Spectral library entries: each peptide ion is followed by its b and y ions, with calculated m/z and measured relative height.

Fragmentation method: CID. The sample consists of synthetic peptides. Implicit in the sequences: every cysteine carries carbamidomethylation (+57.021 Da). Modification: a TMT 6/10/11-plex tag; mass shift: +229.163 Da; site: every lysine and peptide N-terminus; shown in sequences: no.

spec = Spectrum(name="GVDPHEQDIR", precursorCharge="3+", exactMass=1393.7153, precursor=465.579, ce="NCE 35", masses=[288.203, 447.725, 501.287, 554.267, 554.773], heights=[11, 100, 46, 7, 5], label=["y2", "y7²⁺", "b3", "b8²⁺", "y9²⁺"])

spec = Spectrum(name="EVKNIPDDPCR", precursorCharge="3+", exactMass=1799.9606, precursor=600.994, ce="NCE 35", masses=[432.202, 465.295, 521.837, 547.229, 570.363, 627.877, 685.390, 759.309, 813.932], heights=[41, 3, 9, 5, 1, 13, 100, 3, 1], label=["y3", "b4²⁺", "b5²⁺", "y4", "b6²⁺", "b7²⁺", "b8²⁺", "y6", "b10²⁺"])

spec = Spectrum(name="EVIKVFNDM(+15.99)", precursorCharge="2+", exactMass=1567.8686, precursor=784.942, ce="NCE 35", masses=[359.213, 458.281, 464.815, 514.349, 542.192, 571.365, 587.884, 641.260, 644.905, 702.419, 928.623, 998.518, 1027.692, 1111.602, 1174.760, 1210.670], heights=[4, 5, 6, 10, 2, 4, 12, 1, 13, 100, 4, 4, 4, 3, 2, 2], label=["b1", "b2", "b4²⁺", "b5²⁺", "y4", "b3", "b6²⁺", "y5", "b7²⁺", "b8²⁺", "b4", "y6", "b5", "y7", "b6", "y8"])

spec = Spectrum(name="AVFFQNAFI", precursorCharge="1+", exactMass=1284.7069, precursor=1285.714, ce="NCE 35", masses=[400.276, 547.344, 694.413, 822.471, 936.514, 1007.551, 1154.620], heights=[9, 21, 24, 35, 55, 100, 95], label=["b2", "b3", "b4", "b5", "b6", "b7", "b8"])

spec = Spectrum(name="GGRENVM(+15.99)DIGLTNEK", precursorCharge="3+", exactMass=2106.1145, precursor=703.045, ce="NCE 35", masses=[376.276, 505.318, 552.769, 609.311, 619.361, 637.822, 694.364, 720.409, 801.909, 866.430, 890.514, 1003.599], heights=[15, 8, 100, 15, 23, 15, 8, 23, 8, 8, 23, 54], label=["y1", "y2", "b8²⁺", "b9²⁺", "y3", "b10²⁺", "b11²⁺", "y4", "b13²⁺", "b14²⁺", "y6", "y7"])

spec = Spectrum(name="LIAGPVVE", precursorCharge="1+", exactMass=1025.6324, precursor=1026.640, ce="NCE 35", masses=[343.254, 443.250, 456.338, 500.271, 527.375, 584.397, 681.450, 684.393, 780.518, 879.586], heights=[14, 1, 33, 1, 37, 32, 3, 5, 50, 100], label=["b1", "y4", "b2", "y5", "b3", "b4", "b5", "y7", "b6", "b7"])

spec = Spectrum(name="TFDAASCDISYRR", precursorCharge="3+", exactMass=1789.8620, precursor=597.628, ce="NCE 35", masses=[175.119, 247.645, 291.161, 331.218, 347.703, 405.217, 478.286, 485.232, 494.283, 528.748, 564.267, 581.315, 593.313, 657.299, 664.350, 694.399, 730.833, 735.387, 809.426, 822.419, 982.450, 1097.477], heights=[5, 1, 4, 5, 100, 4, 6, 6, 4, 12, 28, 17, 41, 4, 17, 6, 5, 17, 48, 7, 2, 28], label=["y1", "y3²⁺", "y4²⁺", "b1", "y5²⁺", "y6²⁺", "b2", "y7²⁺", "y3", "y8²⁺", "y9²⁺", "y4", "b3", "y11²⁺", "b4", "y5", "y12²⁺", "b5", "y6", "b6", "b7", "b8"])

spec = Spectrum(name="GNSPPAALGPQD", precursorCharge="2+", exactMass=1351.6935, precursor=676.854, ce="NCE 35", masses=[262.103, 359.156, 401.235, 416.178, 488.267, 529.262, 600.299, 753.409, 824.446, 865.441, 937.530, 952.473, 994.552], heights=[1, 22, 2, 55, 10, 34, 21, 26, 41, 10, 100, 3, 37], label=["y2", "y3", "b2", "y4", "b3", "y5", "y6", "b6", "b7", "y9", "b8", "y10", "b9"])

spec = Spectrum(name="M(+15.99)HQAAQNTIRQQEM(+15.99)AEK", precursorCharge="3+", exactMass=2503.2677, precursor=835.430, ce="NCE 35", masses=[376.276, 377.206, 698.870, 723.391, 762.899, 891.449, 896.465, 931.983, 964.967, 1065.007], heights=[33, 17, 17, 33, 17, 67, 17, 33, 17, 100], label=["y1", "b1", "b10²⁺", "y4", "b11²⁺", "b13²⁺", "y13²⁺", "y14²⁺", "b14²⁺", "b16²⁺"])

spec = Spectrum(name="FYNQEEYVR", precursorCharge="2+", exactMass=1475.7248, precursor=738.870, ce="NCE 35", masses=[274.187, 377.239, 437.251, 540.302, 550.754, 566.293, 654.345, 695.336, 782.403, 823.394, 911.446, 937.437, 1040.489, 1100.501, 1203.552, 1302.620], heights=[2, 35, 53, 32, 5, 73, 36, 33, 26, 12, 88, 28, 100, 60, 42, 30], label=["y2", "b1", "y3", "b2", "y8²⁺", "y4", "b3", "y5", "b4", "y6", "b5", "y7", "b6", "y8", "b7", "b8"])